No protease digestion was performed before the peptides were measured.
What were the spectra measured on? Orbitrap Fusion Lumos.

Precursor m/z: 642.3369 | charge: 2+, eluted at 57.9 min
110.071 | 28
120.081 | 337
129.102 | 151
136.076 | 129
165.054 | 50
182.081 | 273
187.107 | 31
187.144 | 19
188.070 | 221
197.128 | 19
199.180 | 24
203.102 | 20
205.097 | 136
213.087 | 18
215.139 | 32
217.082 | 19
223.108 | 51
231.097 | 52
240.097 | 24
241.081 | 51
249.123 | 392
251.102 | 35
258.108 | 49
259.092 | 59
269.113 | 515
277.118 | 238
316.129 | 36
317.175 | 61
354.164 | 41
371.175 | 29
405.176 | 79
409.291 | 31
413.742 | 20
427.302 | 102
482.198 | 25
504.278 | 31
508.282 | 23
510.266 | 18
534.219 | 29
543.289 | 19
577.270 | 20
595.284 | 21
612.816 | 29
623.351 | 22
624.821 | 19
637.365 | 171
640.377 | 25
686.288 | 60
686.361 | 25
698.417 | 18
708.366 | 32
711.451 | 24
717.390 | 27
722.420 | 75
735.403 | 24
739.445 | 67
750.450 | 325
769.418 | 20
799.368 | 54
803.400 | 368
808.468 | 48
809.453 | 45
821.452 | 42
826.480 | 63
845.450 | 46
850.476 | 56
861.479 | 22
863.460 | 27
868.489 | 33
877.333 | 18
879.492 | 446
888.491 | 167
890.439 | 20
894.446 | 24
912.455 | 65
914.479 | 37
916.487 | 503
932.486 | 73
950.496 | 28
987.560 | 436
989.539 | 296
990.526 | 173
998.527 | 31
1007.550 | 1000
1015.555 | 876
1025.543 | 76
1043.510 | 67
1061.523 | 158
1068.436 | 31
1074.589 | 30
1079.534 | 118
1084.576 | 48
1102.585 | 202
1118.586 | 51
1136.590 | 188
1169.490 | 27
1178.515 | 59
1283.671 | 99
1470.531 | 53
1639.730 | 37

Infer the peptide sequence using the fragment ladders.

A precursor at m/z 642.3369 with charge 2+ means a neutral mass of 1282.659 Da.

y series, reading in from the C-terminus, initial value water plus a proton (19.018):
y1 182.081: +163.063 = Y
y2 269.113: +87.032 = S
y 637.365: +368.252 = a stretch that the mass alone does not identify
y 750.450: +113.085 = L/I
y 879.492: +129.042 = E
y 1007.550: +128.058 = Q
y 1136.590: +129.040 = E
Last y -> MH+ (whole peptide): 147.08 = F

b series read N-terminus first; origin at a proton (1.007):
b2 277.118: +276.111 = a gap that fits E + F (order open)
b3 405.176: +128.058 = Q
b4 534.219: +129.043 = E
b6 803.400: +269.181 = a gap that fits L/I + R (order open)
b7 916.487: +113.087 = L/I
b8 1015.555: +99.068 = V
b9 1102.585: +87.030 = S
The whole peptide (MH+ - H2O) lies 163.07 above the last b ion, matching Y

b 803.400 plus y 637.365 differs from the neutral mass plus two protons by 156.09 = R

Match = FEQELRLVSY, mass (calc.) = 1282.656 Da. These steps cannot tell L from I.

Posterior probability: 99%
Peak identities:
* 182.081 = y(1) +Y
* 269.113 = y(2) +S
* 637.365 = y(5) +RLV
* 750.450 = y(6) +L
* 879.492 = y(7) +E
* 1007.550 = y(8) +Q
* 504.278 = y(8)^2
* 1136.590 = y(9) +E
* 277.118 = b(2) +FE
* 405.176 = b(3) +Q
* 534.219 = b(4) +E
* 803.400 = b(6) +LR
* 916.487 = b(7) +L
* 1015.555 = b(8) +V
* 508.282 = b(8)^2
* 1102.585 = b(9) +S
* 251.102 = y(2)-H2O
* 861.479 = y(7)-H2O
* 989.539 = y(8)-H2O
* 990.526 = y(8)-NH3
* 1118.586 = y(9)-H2O
* 998.527 = b(8)-NH3
* 1084.576 = b(9)-H2O
* 543.289 = b(9)-NH3^2
* 249.123 = a(2)
* 888.491 = a(7)
* 987.560 = a(8)
* 1074.589 = a(9)
* 187.107 = internal VS
* 240.097 = internal EQ-H2O
* 258.108 = internal EQ
* 120.081 = imm(F)
* 136.076 = imm(Y)